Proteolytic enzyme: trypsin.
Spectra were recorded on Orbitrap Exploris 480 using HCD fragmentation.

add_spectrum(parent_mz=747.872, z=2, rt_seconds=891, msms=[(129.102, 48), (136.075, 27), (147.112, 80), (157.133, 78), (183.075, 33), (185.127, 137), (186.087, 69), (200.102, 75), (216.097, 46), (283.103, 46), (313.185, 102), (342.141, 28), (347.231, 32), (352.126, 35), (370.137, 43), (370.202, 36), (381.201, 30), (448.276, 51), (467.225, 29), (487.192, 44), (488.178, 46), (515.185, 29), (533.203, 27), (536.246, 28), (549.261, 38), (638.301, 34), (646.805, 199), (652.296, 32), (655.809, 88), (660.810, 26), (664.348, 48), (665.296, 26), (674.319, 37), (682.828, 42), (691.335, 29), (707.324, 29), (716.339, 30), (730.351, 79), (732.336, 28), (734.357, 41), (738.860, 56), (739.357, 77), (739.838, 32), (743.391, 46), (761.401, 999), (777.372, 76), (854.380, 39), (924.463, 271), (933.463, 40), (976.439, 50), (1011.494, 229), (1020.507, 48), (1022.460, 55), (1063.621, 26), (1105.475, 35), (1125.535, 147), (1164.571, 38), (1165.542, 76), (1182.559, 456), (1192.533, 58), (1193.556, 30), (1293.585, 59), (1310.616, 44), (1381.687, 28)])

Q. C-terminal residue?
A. Lysine, symbol K.

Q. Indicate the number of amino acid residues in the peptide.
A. It has 14 residues.

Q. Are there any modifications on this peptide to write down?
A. No reportable modification.

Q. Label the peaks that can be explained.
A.
147.112  y1
347.231  y3
448.276  y4
664.348  y6
761.401  y7
381.201  y7 2+
924.463  y8
1011.494  y9
1125.535  y10
1182.559  y11
1310.616  y12
655.809  y12 2+
691.335  y13 2+
185.127  b2
313.185  b3
370.202  b4
129.102  y1-H2O
743.391  y7-H2O
1165.542  y11-NH3
1293.585  y12-NH3
646.805  y12-H2O 2+
467.225  b5-NH3
716.339  b7-H2O
157.133  a2
738.860  precursor-H2O 2+
739.357  precursor-NH3 2+
186.087  internal-QG
200.102  internal-AQ
136.075  imm Y

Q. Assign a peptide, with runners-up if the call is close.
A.
1. IAQGNSYPSETTVK (0.99)

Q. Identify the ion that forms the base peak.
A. At m/z 761.401: y7, corresponding to the last 7 residues (PSETTVK), charge 1+.

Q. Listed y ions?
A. y1, y3, y4, y6, y7, y8, y9, y10, y11, y12 and y13.

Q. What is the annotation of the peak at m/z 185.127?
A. The signal at m/z 185.127 corresponds to b2, namely the first 2 residues (IA), charge 1+.

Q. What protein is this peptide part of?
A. Laminin subunit gamma-1 (LAMC1, P11047), residues 609 to 622.